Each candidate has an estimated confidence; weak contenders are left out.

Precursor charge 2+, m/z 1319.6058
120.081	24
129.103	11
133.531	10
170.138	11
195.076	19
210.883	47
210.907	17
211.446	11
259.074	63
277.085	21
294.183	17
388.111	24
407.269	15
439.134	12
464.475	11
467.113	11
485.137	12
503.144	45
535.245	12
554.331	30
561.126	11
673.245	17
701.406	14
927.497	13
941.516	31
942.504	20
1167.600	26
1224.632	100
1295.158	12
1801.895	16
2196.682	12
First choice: EM[Oxidation]EDLGFSDFNLGPEPE[Methyl]FFLFK
Confidence: 0.20
Could also be: EM[Oxidation]EDLGFSDFNLGPE[Methyl]PEFFLFK (0.15)
Marked peaks, taking the likeliest candidate:
  1224.632 y10+
  259.074 b2-H2O+
  503.144 b4-H2O+
  941.516 y7+
  554.331 y4+
  1167.600 y9+
  120.081 imm. F
  388.111 b3-H2O+
  277.085 b2+
  294.183 y2+
  673.245 b6-H2O+
  407.269 y3+
  701.406 y5+
  129.103 y1-H2O+

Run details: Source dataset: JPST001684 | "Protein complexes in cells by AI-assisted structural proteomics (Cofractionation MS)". The sample was taken from Bacillus subtilis subsp. subtilis str. 168. Sample details: strain: 168. Peptides were produced with trypsin as the protease. Instrument: Q Exactive.